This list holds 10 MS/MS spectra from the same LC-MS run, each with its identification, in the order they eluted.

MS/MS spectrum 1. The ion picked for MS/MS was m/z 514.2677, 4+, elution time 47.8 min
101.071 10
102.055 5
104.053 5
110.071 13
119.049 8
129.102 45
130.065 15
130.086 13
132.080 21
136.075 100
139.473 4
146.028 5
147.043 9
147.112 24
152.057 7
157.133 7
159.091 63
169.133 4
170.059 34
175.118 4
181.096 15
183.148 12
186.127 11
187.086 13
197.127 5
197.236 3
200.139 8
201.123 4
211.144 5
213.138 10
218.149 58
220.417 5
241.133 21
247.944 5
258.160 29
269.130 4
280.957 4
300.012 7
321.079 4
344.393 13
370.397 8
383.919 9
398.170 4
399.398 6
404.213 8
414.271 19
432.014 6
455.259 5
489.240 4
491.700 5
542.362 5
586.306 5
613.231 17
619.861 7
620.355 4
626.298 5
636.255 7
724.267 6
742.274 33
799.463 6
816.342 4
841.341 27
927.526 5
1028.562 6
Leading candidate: YQQHGMAPLTQEQKPVAK [good]
Bonds covered: 8 of 17
Order taken from the database: Y1-A7, P8-L9, E12-Q13, P15-V16
Labelled peaks: 101.071 = immonium Q, 102.055 = immonium E, 104.053 = immonium M, 110.071 = immonium H, 129.102 = y_1-H2O, 130.086 = y_1-NH3, 136.075 = immonium Y, 147.112 = y_1, 200.139 = y_2-H2O, 201.123 = y_2-NH3, 218.149 = y_2, 414.271 = y_4, 455.259 = y_8-H2O(2+), 542.362 = y_5, 619.861 = y_11(2+), 799.463 = y_7, 816.342 = b_7, 927.526 = y_8, 1028.562 = y_9

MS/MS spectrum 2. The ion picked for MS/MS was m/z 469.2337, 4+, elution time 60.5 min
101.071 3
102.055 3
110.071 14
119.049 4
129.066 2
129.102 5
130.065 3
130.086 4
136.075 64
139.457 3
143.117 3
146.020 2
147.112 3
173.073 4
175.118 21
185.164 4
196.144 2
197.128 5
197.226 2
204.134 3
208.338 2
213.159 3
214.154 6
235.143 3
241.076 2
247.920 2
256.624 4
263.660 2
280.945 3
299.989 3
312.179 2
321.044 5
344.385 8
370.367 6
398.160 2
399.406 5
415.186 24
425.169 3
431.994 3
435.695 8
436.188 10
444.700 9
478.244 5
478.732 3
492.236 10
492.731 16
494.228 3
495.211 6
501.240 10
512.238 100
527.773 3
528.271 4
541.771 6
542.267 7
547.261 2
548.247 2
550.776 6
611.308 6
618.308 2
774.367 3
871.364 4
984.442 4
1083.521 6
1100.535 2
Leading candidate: QLAHDGHELVYVPCHR [firm]
Bonds covered: 8 of 15
Order taken from the database: Q1-E8
Labelled peaks: 101.071 = a_1, 102.055 = immonium E, 110.071 = immonium H, 136.075 = immonium Y, 175.118 = y_1, 185.164 = int LV-CO, 197.128 = int VP, 213.159 = int LV, 214.154 = a_2, 241.076 = int CH, 256.624 = y_4(2+), 312.179 = y_2, 398.160 = y_3-NH3, 415.186 = y_3, 435.695 = b_8-H2O(2+), 436.188 = b_8-NH3(2+), 444.700 = b_8(2+), 492.236 = b_9-H2O(2+), 492.731 = b_9-NH3(2+), 494.228 = y_4-H2O, 495.211 = y_4-NH3, 501.240 = b_9(2+), 512.238 = y_4, 541.771 = b_10-H2O(2+), 542.267 = b_10-NH3(2+), 547.261 = b_5-H2O, 548.247 = b_5-NH3, 550.776 = b_10(2+), 611.308 = y_5, 618.308 = y_10-NH3(2+), 774.367 = y_6, 871.364 = b_8-NH3, 984.442 = b_9-NH3, 1083.521 = b_10-NH3, 1100.535 = b_10

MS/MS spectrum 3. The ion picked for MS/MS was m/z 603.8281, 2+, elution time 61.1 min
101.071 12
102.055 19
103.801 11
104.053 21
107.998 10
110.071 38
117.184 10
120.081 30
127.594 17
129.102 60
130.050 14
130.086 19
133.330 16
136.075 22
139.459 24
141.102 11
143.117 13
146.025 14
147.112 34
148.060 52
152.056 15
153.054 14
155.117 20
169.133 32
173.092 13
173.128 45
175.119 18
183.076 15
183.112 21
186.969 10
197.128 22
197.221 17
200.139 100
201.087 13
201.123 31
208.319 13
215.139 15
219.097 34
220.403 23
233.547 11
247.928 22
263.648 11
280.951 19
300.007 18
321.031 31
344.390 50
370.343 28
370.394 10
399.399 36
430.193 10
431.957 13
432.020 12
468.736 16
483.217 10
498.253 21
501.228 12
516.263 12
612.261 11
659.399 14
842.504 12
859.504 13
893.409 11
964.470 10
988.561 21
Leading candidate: NRKFISIEAE [good]
Bonds covered: 4 of 9
Order taken from the database: N1-I5, S6-I7
Labelled peaks: 102.055 = immonium E, 120.081 = immonium F, 130.050 = y_1-H2O, 148.060 = y_1, 201.087 = y_2-H2O, 219.097 = y_2, 659.399 = b_5, 859.504 = b_7, 988.561 = b_8

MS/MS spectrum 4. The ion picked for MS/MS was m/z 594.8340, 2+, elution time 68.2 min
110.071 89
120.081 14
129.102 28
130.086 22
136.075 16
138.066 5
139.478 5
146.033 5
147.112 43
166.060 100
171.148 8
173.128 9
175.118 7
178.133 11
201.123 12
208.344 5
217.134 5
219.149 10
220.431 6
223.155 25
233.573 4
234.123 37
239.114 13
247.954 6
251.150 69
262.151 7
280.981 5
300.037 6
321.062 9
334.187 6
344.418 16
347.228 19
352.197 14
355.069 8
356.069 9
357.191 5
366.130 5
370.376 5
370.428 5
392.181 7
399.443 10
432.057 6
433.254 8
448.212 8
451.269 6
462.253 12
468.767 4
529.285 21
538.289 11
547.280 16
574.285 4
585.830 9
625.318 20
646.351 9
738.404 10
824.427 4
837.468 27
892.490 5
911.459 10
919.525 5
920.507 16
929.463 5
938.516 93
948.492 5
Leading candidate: IHTVIYDSLK [firm]
Bonds covered: 9 of 9
Order taken from the database: none
Labelled peaks: 110.071 = immonium H, 129.102 = y_1-H2O, 130.086 = y_1-NH3, 136.075 = immonium Y, 147.112 = y_1, 173.128 = int TV-CO, 201.123 = int TV, 223.155 = a_2, 239.114 = int HT, 251.150 = b_2, 334.187 = b_3-H2O, 347.228 = y_3, 352.197 = b_3, 366.130 = int YDS, 392.181 = int IYD, 433.254 = b_4-H2O, 451.269 = b_4, 462.253 = y_4, 529.285 = y_9-H2O(2+), 538.289 = y_9(2+), 585.830 = parent-H2O(2+), 625.318 = y_5, 738.404 = y_6, 824.427 = b_7-H2O, 837.468 = y_7, 911.459 = b_8-H2O, 920.507 = y_8-H2O, 929.463 = b_8, 938.516 = y_8

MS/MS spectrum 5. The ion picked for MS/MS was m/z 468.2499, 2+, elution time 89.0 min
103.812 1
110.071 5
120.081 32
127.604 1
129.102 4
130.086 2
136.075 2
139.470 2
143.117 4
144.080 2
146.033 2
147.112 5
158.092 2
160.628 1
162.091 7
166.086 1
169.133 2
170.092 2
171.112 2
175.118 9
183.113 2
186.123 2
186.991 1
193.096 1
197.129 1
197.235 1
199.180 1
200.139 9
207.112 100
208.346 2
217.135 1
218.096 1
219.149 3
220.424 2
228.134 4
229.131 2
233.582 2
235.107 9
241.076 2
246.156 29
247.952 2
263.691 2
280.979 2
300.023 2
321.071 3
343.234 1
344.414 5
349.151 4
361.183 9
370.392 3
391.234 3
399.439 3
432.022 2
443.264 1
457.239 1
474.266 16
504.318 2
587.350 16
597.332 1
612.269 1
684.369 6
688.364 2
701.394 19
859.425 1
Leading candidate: SFNLEAVR [good]
Bonds covered: 4 of 7
Order taken from the database: S1-F2, E5-V7
Labelled peaks: 120.081 = immonium F, 143.117 = int AV-CO, 158.092 = y_1-NH3, 171.112 = int AV, 175.118 = y_1, 200.139 = int NL-CO, 207.112 = a_2, 228.134 = int NL, 235.107 = b_2, 349.151 = b_3, 457.239 = y_4-NH3, 474.266 = y_4, 587.350 = y_5, 684.369 = y_6-NH3, 701.394 = y_6

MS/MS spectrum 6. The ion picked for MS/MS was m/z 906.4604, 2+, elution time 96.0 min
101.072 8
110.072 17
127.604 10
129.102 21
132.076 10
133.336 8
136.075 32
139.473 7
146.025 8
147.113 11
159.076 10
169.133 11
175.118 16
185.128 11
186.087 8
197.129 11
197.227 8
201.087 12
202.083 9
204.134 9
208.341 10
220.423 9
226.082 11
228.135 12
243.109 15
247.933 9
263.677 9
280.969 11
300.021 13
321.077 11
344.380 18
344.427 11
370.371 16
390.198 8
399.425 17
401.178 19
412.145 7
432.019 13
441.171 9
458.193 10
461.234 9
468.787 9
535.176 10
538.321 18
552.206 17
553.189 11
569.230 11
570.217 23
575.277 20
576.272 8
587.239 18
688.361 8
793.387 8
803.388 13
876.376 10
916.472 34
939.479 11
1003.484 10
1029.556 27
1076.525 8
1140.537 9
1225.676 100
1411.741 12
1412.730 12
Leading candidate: ASNQGEPVILDINADAGK [firm]
Bonds covered: 12 of 17
Order taken from the database: A1-S2, N3-Q4, G5-E6, P7-V8, D15-A16
Labelled peaks: 101.072 = immonium Q, 129.102 = y_1-H2O, 147.113 = y_1, 159.076 = b_2, 204.134 = y_2, 390.198 = y_4, 401.178 = b_4, 441.171 = b_5-NH3, 461.234 = y_5, 538.321 = int PVILD, 569.230 = b_6-H2O, 570.217 = b_6-NH3, 575.277 = y_6, 587.239 = b_6, 688.361 = y_7, 803.388 = y_8, 916.472 = y_9, 1029.556 = y_10, 1225.676 = y_12, 1411.741 = y_14

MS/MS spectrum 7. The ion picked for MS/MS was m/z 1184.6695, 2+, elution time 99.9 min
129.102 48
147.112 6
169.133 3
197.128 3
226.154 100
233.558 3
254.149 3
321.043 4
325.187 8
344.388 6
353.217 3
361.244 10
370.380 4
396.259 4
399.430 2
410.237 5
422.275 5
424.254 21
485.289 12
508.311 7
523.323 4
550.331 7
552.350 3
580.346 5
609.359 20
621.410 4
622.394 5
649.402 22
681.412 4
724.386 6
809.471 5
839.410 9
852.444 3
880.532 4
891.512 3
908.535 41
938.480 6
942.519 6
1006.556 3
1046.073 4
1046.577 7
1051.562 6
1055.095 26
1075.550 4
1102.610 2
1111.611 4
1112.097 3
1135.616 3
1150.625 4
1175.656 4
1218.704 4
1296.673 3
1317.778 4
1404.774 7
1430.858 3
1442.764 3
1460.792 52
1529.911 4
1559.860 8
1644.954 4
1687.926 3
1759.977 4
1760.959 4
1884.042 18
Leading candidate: MKPKPVQVPGGVVLVDDTFTIK [firm]
Bonds covered: 14 of 21
Order taken from the database: M1-P3, P5-V6, P9-V12, T20-I21
Labelled peaks: 129.102 = y_1-H2O, 147.112 = y_1, 169.133 = int PV-CO, 197.128 = int PV, 226.154 = int KP, 254.149 = int VPG, 325.187 = int PVQ, 361.244 = y_3, 410.237 = int PGGVV, 422.275 = int PKPV, 424.254 = int PVQV, 485.289 = b_4, 508.311 = y_4, 523.323 = int PGGVVL, 550.331 = int PKPVQ, 609.359 = y_5, 649.402 = int PKPVQV, 681.412 = b_6, 724.386 = y_6, 809.471 = b_7, 839.410 = y_7, 891.512 = b_8-NH3, 908.535 = b_8, 938.480 = y_8, 942.519 = y_18(2+), 1006.556 = y_19(2+), 1046.073 = b_20-H2O(2+), 1046.577 = b_20-H2O(2+) 13C, 1051.562 = y_9, 1102.610 = b_11-NH3, 1111.611 = b_21(2+), 1150.625 = y_10, 1175.656 = parent-H2O(2+), 1218.704 = b_12, 1317.778 = b_13, 1430.858 = b_14, 1442.764 = y_14-H2O, 1460.792 = y_14, 1529.911 = b_15, 1559.860 = y_15, 1644.954 = b_16, 1687.926 = y_16, 1759.977 = b_17, 1884.042 = y_18

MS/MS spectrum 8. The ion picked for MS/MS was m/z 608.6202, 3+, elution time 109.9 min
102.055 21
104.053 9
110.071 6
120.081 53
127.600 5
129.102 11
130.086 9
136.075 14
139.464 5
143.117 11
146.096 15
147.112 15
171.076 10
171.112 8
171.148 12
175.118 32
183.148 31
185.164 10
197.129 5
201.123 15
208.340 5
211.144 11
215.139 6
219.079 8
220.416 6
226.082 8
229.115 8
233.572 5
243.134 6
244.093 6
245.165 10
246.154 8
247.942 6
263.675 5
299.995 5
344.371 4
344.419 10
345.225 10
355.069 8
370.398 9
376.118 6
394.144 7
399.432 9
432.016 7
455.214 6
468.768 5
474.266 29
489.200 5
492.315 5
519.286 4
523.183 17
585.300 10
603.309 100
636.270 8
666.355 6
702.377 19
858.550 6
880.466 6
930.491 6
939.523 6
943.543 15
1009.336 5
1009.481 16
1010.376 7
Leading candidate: FDMEIEEDLVEEVAR [firm]
Bonds covered: 10 of 14
Order taken from the database: F1-M3, D8-L9
Labelled peaks: 102.055 = immonium E, 104.053 = immonium M, 120.081 = immonium F, 143.117 = int VA-CO, 171.112 = int VA, 175.118 = y_1, 215.139 = int EI-CO, 243.134 = int EI, 246.154 = y_2, 345.225 = y_3, 376.118 = int DME, 394.144 = b_3, 474.266 = y_4, 489.200 = int DMEI, 523.183 = b_4, 585.300 = y_5-H2O, 603.309 = y_5, 636.270 = b_5, 702.377 = y_6, 930.491 = y_8

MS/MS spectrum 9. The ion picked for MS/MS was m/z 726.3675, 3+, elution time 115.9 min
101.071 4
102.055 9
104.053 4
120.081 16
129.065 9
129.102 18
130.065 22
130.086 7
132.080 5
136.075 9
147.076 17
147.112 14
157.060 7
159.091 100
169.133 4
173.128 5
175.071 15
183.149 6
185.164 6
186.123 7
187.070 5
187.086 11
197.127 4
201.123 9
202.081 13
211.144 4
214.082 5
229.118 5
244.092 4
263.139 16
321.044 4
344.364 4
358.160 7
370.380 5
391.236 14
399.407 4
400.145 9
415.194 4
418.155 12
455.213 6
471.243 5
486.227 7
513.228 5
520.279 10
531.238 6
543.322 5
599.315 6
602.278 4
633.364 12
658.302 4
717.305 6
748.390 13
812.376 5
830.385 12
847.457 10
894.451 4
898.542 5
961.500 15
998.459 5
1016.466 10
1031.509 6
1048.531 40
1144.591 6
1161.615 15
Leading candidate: SSGGEIADLWLSNVDLELMK [firm]
Bonds covered: 15 of 19
Order taken from the database: G3-E5, L18-M19
Labelled peaks: 102.055 = immonium E, 104.053 = immonium M, 129.102 = y_1-H2O, 130.086 = y_1-NH3, 147.076 = a_2, 147.112 = y_1, 157.060 = b_2-H2O, 159.091 = immonium W, 173.128 = int LS-CO, 175.071 = b_2, 187.070 = int GE, 201.123 = int LS, 202.081 = int SN, 214.082 = b_3-H2O, 229.118 = int DL, 244.092 = int GGE, 358.160 = int DLE, 391.236 = y_3, 400.145 = b_5-H2O, 415.194 = int DLW, 418.155 = b_5, 471.243 = int DLEL, 513.228 = b_6-H2O, 520.279 = y_4, 531.238 = b_6, 602.278 = b_7, 633.364 = y_5, 717.305 = b_8, 748.390 = y_6, 812.376 = b_9-H2O, 830.385 = b_9, 847.457 = y_7, 961.500 = y_8, 998.459 = b_10-H2O, 1016.466 = b_10, 1031.509 = y_9-NH3, 1048.531 = y_9, 1144.591 = y_10-NH3, 1161.615 = y_10

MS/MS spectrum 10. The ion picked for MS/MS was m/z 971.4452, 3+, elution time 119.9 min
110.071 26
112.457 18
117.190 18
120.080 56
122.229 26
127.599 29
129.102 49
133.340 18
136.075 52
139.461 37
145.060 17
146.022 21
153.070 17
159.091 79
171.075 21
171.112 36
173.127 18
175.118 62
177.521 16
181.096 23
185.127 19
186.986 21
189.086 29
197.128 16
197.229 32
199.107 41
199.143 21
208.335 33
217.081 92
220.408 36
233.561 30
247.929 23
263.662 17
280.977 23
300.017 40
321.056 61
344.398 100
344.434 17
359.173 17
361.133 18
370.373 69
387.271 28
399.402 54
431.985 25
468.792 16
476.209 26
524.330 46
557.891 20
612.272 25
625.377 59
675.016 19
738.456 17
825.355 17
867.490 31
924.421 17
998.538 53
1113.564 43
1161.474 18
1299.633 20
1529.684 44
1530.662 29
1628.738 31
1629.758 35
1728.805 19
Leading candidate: TDGSPTYNFCVVVDDWDMEITHVIR [firm]
Bonds covered: 13 of 24
Order taken from the database: T1-D2, G3-S4, P5-V12, V23-I24
Labelled peaks: 110.071 = immonium H, 120.080 = immonium F, 136.075 = immonium Y, 159.091 = immonium W, 175.118 = y_1, 189.086 = a_2, 217.081 = b_2, 361.133 = b_4, 387.271 = y_3, 476.209 = int PTYN, 524.330 = y_4, 625.377 = y_5, 738.456 = y_6, 867.490 = y_7, 998.538 = y_8, 1113.564 = y_9, 1299.633 = y_10, 1529.684 = y_12, 1628.738 = y_13

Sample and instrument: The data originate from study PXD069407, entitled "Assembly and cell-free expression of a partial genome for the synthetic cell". Conditions of this sample: material: cell-free expression reaction (PURE system); time: 16 h at 37 °C; extract: tryptic digest. The proteins were cleaved with trypsin. Run on Q Exactive.